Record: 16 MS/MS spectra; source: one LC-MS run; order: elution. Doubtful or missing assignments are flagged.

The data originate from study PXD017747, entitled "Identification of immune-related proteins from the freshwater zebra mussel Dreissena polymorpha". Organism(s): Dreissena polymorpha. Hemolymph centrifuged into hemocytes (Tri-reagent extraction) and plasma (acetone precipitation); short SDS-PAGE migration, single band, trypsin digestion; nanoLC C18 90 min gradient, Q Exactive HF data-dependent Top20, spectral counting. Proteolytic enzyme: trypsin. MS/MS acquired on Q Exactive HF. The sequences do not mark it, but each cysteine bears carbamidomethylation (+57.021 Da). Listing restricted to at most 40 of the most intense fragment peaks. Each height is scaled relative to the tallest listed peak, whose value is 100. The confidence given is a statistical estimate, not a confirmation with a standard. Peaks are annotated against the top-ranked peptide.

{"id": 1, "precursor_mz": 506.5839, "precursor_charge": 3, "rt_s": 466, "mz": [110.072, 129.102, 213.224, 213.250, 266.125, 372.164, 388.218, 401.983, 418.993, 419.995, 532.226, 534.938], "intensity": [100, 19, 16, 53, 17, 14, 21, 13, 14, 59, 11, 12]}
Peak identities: y4 388.218, b2 +HQ 266.125, b4 +EH 532.226, b6 2+ +PN 372.164, y1-H2O 129.102, imm. H 110.072
Peptide candidates:
1. HQEHPNIHHPGSK - good, 90%
Mods: none | Protein match: EF-hand domain-containing protein (DPMN_012851, A0A9D4N384) | Precursor neutral mass: 1516.730 Da

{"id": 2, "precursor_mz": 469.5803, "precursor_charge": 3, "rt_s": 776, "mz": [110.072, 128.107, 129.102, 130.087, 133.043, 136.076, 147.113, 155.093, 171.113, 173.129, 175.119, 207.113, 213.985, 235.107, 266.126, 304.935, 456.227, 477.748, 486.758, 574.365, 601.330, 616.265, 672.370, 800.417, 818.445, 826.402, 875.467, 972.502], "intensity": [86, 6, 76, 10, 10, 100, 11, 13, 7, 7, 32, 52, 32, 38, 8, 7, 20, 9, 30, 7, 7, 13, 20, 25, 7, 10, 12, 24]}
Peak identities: y1 +K 147.113, y6 574.365, y8 +DE 818.445, y9 +G 875.467, y10 +P 972.502, y10 2+ 486.758, b2 +YA 235.107, y1-H2O 129.102, y1-NH3 130.087, y8-H2O 800.417, y10-H2O 2+ 477.748, a2 207.113, internal AV 171.113, imm. Y 136.076
Peptide candidates:
1. YAVTPGDEGGGKKK - good, 90%
Mods: none | Precursor neutral mass: 1405.719 Da

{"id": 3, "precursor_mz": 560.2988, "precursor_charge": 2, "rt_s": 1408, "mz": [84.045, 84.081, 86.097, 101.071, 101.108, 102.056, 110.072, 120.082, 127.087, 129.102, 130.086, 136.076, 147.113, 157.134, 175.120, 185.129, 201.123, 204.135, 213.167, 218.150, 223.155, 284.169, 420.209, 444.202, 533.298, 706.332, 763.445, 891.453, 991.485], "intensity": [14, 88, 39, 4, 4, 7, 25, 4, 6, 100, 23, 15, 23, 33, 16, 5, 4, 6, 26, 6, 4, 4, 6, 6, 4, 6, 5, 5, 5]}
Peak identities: y1 +K 147.113, y2 +G 204.135, y4 +SE 420.209, y5 +I 533.298, y9 991.485, y1-H2O 129.102, y1-NH3 130.086, a1 101.108, imm. E-H2O 84.045, imm. K-NH3 84.081, imm. L/I 86.097, imm. E 102.056
Peptide candidates:
1. KTEDLISEGK - firm, 99%
Mods: none | Protein match: Exocyst complex component Sec6 (DPMN_183114, A0A9D4DH04) | Precursor neutral mass: 1118.583 Da

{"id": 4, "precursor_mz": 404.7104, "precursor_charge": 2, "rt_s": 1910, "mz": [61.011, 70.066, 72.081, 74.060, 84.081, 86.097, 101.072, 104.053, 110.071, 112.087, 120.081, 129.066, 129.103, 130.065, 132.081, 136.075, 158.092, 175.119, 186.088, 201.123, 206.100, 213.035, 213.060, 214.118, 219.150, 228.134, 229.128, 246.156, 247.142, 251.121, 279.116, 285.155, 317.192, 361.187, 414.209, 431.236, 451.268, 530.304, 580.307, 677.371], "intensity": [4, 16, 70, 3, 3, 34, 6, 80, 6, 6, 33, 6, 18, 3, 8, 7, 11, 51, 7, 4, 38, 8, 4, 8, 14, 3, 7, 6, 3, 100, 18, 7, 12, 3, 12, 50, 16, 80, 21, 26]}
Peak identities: y1 +R 175.119, y4 +QAG 431.236, y5 +V 530.304, y6 +F 677.371, b2 +MF 279.116, y1-NH3 158.092, y4-NH3 414.209, a2 251.121, internal AG 129.066, internal FV-CO 219.150, internal VQ 228.134, internal FV 247.142, imm. V 72.081, imm. Q 101.072, imm. M 104.053, imm. R-NH3 112.087, imm. F 120.081
Peptide candidates:
1. MFVQAGR - tentative, 50%
2. MFQVAGR - speculative, 15%
3. another sequence or form - speculative, 35%
The peaks leave doubt about the order of one residue pair.
Precursor neutral mass: 807.406 Da

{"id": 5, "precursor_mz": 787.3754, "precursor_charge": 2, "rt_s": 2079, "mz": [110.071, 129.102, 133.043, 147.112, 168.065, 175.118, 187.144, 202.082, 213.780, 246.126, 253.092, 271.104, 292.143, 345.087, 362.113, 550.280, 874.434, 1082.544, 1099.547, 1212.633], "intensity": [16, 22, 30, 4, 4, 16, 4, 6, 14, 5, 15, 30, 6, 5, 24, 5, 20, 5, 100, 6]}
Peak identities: y1 +R 175.118, y8 874.434, y10 +PQ 1099.547, y10 2+ 550.280, y11 +L 1212.633, b2 +NS 202.082, b3 +C 362.113, b3-NH3 345.087, imm. C(cam) 133.043
Peptide candidates:
1. NSCLPQTNGGQLER - good, 90%
Mods: only the fixed ones | Protein match: G-protein coupled receptors family 1 profile domain-containing protein (DPMN_120222, A0A9D4GN88) | Precursor neutral mass: 1572.736 Da

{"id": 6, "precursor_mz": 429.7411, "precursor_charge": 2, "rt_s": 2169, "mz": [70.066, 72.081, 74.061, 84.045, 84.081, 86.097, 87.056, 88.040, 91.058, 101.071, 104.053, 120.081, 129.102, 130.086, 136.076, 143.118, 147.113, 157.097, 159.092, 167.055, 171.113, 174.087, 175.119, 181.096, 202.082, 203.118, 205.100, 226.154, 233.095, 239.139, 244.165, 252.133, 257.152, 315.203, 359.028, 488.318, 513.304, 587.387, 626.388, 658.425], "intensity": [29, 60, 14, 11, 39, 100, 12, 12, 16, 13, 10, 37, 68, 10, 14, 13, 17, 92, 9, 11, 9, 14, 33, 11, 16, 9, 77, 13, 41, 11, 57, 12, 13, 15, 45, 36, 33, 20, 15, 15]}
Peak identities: y1 +K 147.113, y2 +P 244.165, y3 +A 315.203, y5 +PT 513.304, y5 2+ 257.152, y6 +L 626.388, b2 +TM 233.095, y1-H2O 129.102, y1-NH3 130.086, y2-H2O 226.154, a1 74.061, a2 205.100, imm. P 70.066, imm. K-NH3 84.081, imm. L/I 86.097, imm. M 104.053
Peptide candidates:
1. TMLPTAPK - firm, 99%
Mods: none | Protein match: RRM domain-containing protein (DPMN_076466, A0A9D4BQJ2) | Precursor neutral mass: 857.468 Da

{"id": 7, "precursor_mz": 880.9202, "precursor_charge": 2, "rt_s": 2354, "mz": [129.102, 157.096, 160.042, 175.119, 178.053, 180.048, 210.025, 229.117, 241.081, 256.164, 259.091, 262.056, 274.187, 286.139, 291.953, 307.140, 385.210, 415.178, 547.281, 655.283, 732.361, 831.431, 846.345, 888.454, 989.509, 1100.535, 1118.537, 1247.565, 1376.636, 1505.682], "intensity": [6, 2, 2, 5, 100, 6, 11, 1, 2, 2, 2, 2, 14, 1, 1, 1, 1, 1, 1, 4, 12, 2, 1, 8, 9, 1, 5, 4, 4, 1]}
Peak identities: y1 +R 175.119, y2 +V 274.187, y5 +SAD 547.281, y7 +GQ 732.361, y8 +V 831.431, y9 +G 888.454, y10 +T 989.509, y11 +E 1118.537, y12 +E 1247.565, y13 +E 1376.636, y14 +E 1505.682, b2 +VG 157.096, b3 +V 256.164, b4 +E 385.210, y11-H2O 1100.535, a2 129.102, internal GVE 286.139
Peptide candidates:
1. VGVEEEETGVGQSADVR - firm, 99%
Mods: none | Protein match: Cation/H+ exchanger transmembrane domain-containing protein (DPMN_143779, A0A9D4JPM0) | Precursor neutral mass: 1759.826 Da

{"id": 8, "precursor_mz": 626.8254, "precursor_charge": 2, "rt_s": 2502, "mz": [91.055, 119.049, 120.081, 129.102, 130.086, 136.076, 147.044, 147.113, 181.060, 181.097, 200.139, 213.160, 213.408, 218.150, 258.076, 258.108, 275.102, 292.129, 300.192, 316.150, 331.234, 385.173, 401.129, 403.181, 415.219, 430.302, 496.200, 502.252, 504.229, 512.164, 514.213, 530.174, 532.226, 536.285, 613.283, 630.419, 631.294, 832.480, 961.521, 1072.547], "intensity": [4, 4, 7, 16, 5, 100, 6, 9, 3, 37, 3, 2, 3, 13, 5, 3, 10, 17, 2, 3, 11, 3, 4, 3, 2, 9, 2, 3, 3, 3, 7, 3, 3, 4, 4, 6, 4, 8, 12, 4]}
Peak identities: y1 +K 147.113, y2 +A 218.150, y3 +I 331.234, y4 +V 430.302, y6 +SI 630.419, y8 +SD 832.480, y9 +E 961.521, b2 +YQ 292.129, y1-H2O 129.102, y1-NH3 130.086, y2-H2O 200.139, y10-NH3 1072.547, y10-H2O 2+ 536.285, b2-NH3 275.102, internal IV 213.160, internal QE 258.108, internal SIV 300.192, internal DSI 316.150, internal SDSI 403.181, internal DSIV 415.219, imm. Y 136.076
Peptide candidates:
1. YQESDSIVIAK - firm, 99%
Mods: none | Protein match: Protein disulfide-isomerase (DPMN_032325, A0A9D4M3R1) | Precursor neutral mass: 1251.636 Da

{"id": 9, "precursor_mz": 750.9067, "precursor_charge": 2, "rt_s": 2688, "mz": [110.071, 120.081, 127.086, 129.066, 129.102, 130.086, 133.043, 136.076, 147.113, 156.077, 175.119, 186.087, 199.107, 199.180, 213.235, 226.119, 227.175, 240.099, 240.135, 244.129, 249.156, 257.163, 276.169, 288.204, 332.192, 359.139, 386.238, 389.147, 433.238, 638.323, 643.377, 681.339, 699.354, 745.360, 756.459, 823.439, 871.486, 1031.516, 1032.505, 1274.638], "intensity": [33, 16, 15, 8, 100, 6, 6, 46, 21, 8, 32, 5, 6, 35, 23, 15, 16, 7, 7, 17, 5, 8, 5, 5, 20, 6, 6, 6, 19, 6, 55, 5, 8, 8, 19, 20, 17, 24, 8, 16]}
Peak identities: y1 +K 147.113, y3 +GQ 332.192, y4 +T 433.238, y6 +PL 643.377, y7 +L 756.459, y8 +D 871.486, y9 +C 1031.516, y11 +DK 1274.638, b2 +IL 227.175, b6 745.360, y1-H2O 129.102, y1-NH3 130.086, a2 199.180, internal CDL 389.147, imm. C(cam) 133.043
Peptide candidates:
1. ILDKCDLPLTGQK - firm, 99%
Mods: only the fixed ones | Protein match: Uncharacterized protein (DPMN_089938, A0A9D4KX91) | Precursor neutral mass: 1499.799 Da

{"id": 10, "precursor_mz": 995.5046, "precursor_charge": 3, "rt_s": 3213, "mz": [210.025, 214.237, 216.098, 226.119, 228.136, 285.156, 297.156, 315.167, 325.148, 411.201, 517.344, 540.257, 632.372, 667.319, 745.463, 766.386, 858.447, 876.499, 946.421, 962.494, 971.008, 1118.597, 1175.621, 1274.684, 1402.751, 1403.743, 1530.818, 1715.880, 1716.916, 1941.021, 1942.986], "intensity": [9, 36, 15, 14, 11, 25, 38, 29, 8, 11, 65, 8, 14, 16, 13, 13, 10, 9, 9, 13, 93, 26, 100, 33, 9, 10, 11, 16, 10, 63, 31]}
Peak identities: y4 517.344, y5 +D 632.372, y6 +I 745.463, y7 +M 876.499, y10 +GGQ 1118.597, y11 +G 1175.621, y12 +V 1274.684, y13 +Q 1402.751, y14 +Q 1530.818, y17 +GGA 1715.880, y17 2+ 858.447, y19 +PQ 1941.021, y19 2+ 971.008, b3 +VSQ 315.167, y19-NH3 2+ 962.494, b3-H2O 297.156, internal SQ 216.098, internal PQ 226.119, internal QV 228.136, internal QVG 285.156, internal PQGGA 411.201, y13 M+1 1403.743
Peptide candidates:
1. VSQMSQGGVAVPQGGAQQVGGGQMIDTIKR - good, 90%
Mods: none | Protein match: Uncharacterized protein (DPMN_038744, A0A9D4MES8) | Precursor neutral mass: 2983.492 Da

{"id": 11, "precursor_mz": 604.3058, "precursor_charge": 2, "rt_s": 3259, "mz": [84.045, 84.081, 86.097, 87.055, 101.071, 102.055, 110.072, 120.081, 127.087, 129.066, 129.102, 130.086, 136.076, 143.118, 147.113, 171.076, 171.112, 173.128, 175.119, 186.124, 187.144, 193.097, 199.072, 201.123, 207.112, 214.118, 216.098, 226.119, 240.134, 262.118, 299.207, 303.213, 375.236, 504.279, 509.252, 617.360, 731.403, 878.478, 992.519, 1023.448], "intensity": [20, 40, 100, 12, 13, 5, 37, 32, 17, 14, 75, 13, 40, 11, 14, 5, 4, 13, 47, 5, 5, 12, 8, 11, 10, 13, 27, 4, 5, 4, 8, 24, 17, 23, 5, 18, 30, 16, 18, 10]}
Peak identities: y1 +R 175.119, y3 +SL 375.236, y4 +E 504.279, y5 +I 617.360, y6 +N 731.403, y7 +F 878.478, y8 +N 992.519, b2 +TN 216.098, b2-NH3 199.072, internal SL-CO 173.128, internal SL 201.123, internal NF 262.118, imm. E-H2O 84.045, imm. L/I 86.097, imm. N 87.055, imm. E 102.055, imm. F 120.081
Peptide candidates:
1. TNNFNIESLR - firm, 99%
Mods: none | Protein match: Glycogen [starch] synthase (DPMN_010027, A0A9D4N0R5) | Precursor neutral mass: 1206.597 Da

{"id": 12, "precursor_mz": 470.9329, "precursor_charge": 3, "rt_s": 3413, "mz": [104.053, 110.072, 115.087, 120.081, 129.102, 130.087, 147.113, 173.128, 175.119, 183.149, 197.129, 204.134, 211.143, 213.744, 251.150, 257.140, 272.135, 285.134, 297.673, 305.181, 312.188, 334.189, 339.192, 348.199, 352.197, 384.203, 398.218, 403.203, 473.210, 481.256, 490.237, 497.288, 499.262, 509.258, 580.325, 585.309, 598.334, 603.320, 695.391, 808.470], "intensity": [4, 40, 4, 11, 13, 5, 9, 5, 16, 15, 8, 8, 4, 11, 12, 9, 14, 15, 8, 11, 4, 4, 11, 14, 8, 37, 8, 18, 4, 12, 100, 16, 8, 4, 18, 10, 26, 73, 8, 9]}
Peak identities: y1 +R 175.119, y3 +NN 403.203, y4 +S 490.237, y5 +L 603.320, b3 +VFH 384.203, b4 +L 497.288, b5 +T 598.334, b6 +P 695.391, b6 2+ 348.199, b7 +L 808.470, y2-NH3 272.135, y4-NH3 473.210, y5-H2O 585.309, b5-H2O 580.325, b6-H2O 2+ 339.192, internal PL-CO 183.149, internal PL 211.143, internal HL 251.150, internal FH-CO 257.140, internal FH 285.134, internal HLT-H2O 334.189, internal HLT 352.197, internal FHL 398.218, internal FHLT 499.262, imm. H 110.072, imm. F 120.081
Peptide candidates:
1. VFHLTPLLSNNR - firm, 99%
Mods: none | Protein match: Arrestin C-terminal-like domain-containing protein (DPMN_134151, A0A9D4FWQ1) | Precursor neutral mass: 1409.777 Da

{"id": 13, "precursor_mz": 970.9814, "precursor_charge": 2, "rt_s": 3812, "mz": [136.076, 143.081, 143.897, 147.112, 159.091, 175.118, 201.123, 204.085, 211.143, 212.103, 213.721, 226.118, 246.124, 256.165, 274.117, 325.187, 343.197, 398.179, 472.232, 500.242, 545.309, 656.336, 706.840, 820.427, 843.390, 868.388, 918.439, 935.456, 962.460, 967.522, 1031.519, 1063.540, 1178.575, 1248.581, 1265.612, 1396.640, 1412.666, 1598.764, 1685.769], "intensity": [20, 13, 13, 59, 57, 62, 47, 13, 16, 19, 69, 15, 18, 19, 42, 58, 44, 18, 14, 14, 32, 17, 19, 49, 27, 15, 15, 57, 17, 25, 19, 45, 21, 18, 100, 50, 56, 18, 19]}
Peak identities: y1 +K 147.112, y5 545.309, y7 +FQ 820.427, y8 +D 935.456, y9 +K 1063.540, y10 +D 1178.575, y11 +S 1265.612, y12 +F 1412.666, y12 2+ 706.840, y13 +W 1598.764, y14 +S 1685.769, y14 2+ 843.390, b2 +AA 143.081, b3 +I 256.165, b4 +S 343.197, b12 1396.640, y6-NH3 656.336, y8-NH3 918.439, y11-NH3 1248.581, b4-H2O 325.187, precursor-NH3 2+ 962.460, internal IS 201.123, internal SW-CO 246.124, internal SW 274.117, imm. W 159.091
Peptide candidates:
1. AAISWFSDKDFQGNNIK - firm, 99%
Mods: none | Protein match: RNA-binding protein cabeza-like (DPMN_001584, A0A9D4RT09) | Precursor neutral mass: 1939.948 Da

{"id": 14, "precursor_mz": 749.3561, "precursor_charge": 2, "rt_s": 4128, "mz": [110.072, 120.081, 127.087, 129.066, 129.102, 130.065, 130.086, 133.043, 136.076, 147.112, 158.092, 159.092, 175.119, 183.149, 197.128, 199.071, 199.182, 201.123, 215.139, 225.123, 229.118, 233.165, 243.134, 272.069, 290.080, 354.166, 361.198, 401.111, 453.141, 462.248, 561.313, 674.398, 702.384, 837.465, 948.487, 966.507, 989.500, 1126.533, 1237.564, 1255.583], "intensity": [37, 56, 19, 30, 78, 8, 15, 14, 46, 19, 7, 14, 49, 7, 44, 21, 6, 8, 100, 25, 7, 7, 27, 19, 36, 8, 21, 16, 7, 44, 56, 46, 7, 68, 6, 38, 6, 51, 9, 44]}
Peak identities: y1 +R 175.119, y2 +W 361.198, y3 +T 462.248, y4 +V 561.313, y5 +I 674.398, y6 +Y 837.465, y7 +E 966.507, y8 +C 1126.533, y9 +E 1255.583, b2 +EI 243.134, y1-NH3 158.092, y7-H2O 948.487, y9-H2O 1237.564, b2-H2O 225.123, b3-H2O 354.166, a2 215.139, internal VT 201.123, internal EC-H2O 272.069, internal EC 290.080, internal CEY 453.141, imm. C(cam) 133.043, imm. Y 136.076, imm. W 159.092
Peptide candidates:
1. EIECEYIVTWR - firm, 99%
Mods: only the fixed ones | Protein match: Ferric-chelate reductase 1 (DPMN_083822, A0A9D3Y9H5) | Precursor neutral mass: 1496.698 Da

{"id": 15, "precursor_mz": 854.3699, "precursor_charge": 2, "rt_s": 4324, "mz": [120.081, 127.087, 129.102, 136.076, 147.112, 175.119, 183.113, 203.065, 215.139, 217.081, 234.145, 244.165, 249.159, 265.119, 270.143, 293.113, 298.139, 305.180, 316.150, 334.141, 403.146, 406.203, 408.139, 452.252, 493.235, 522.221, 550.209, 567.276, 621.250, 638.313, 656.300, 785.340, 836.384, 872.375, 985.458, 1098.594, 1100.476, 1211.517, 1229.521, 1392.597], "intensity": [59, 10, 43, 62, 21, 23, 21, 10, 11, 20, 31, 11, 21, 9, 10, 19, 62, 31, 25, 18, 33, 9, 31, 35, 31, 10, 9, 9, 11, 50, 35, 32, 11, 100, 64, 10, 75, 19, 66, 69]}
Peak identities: y1 +R 175.119, y4 +SSG 406.203, y5 +S 493.235, y6 +Y 656.300, y7 +E 785.340, y8 +S 872.375, y9 +L 985.458, y10 +D 1100.476, y11 +E 1229.521, y12 +Y 1392.597, b2 +DS 203.065, b3 +I 316.150, y11-H2O 1211.517, b3-H2O 298.139, internal SE 217.081, internal YE-CO 265.119, internal YE 293.113, internal YED 408.139, imm. Y 136.076
Peptide candidates:
1. DSIYEDLSEYSSSGR - firm, 99%
Mods: none | Precursor neutral mass: 1706.725 Da

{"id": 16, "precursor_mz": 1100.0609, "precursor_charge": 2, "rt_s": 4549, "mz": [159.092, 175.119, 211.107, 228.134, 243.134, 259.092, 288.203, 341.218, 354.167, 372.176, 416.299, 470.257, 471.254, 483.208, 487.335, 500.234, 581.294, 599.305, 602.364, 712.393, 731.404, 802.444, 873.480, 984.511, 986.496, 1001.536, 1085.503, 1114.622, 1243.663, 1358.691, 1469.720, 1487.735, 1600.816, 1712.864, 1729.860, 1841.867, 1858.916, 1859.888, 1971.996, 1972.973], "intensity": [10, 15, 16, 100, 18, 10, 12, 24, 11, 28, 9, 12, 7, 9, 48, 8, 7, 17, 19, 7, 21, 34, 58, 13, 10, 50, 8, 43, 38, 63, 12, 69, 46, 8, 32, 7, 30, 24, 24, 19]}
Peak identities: y1 +R 175.119, y2 +L 288.203, y3 +K 416.299, y4 +A 487.335, y5 +D 602.364, y6 +E 731.404, y7 +A 802.444, y8 +A 873.480, y9 +Q 1001.536, y10 +L 1114.622, y11 +E 1243.663, y12 +D 1358.691, y13 +E 1487.735, y14 +L 1600.816, y15 +E 1729.860, y16 +E 1858.916, y17 +I 1971.996, y17 2+ 986.496, b2 +VQ 228.134, b3 +I 341.218, b4 +E 470.257, b5 +E 599.305, b6 +L 712.393, b9 +EDE 1085.503, y9-NH3 984.511, y13-H2O 1469.720, y16-NH3 1841.867, b2-NH3 211.107, b5-H2O 581.294, internal IE 243.134, internal EE 259.092, internal IEE-H2O 354.167, internal IEE 372.176, internal QIEE 500.234
Peptide candidates:
1. VQIEELEDELQAAEDAKLR - firm, 99%
Mods: none | Protein match: Myosin motor domain-containing protein (DPMN_026642, A0A9D4RDQ0) | Precursor neutral mass: 2198.107 Da